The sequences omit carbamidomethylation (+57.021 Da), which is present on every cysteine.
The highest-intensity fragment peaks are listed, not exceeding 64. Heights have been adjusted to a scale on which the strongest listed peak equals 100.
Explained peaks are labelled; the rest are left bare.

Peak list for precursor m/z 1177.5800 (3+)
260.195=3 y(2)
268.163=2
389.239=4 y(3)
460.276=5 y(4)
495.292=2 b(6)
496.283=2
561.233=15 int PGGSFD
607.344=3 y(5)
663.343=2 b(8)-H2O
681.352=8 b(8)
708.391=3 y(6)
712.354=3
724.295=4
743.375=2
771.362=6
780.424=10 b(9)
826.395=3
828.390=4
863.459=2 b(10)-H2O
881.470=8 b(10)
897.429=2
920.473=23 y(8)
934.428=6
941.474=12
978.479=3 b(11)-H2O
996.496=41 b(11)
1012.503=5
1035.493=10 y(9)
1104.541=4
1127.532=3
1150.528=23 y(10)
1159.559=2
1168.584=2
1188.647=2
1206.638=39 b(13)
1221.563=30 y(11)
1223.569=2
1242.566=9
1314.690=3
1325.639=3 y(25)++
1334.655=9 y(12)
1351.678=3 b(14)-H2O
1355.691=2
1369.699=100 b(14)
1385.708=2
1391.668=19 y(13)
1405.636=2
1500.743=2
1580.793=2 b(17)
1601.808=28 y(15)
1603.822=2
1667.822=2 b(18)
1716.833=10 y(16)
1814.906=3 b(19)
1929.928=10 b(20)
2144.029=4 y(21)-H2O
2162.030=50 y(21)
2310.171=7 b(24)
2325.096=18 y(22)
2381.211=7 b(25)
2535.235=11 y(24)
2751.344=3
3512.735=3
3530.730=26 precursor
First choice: VAGGPLGEVTDPIYPGGSFDPLGLADDPDTFAELK
Conf.: secure
Could also be: none
Modified residues: none
Chemical formula: C160H240N36O54
Monoisotopic mass: 3529.7141 Da
Bonds covered: 22 of 34
Observed mass: 3529.718 Da

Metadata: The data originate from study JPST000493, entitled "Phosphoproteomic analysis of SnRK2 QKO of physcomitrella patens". Protein digestion was performed with trypsin. For these measurements the instrument was TripleTOF 5600.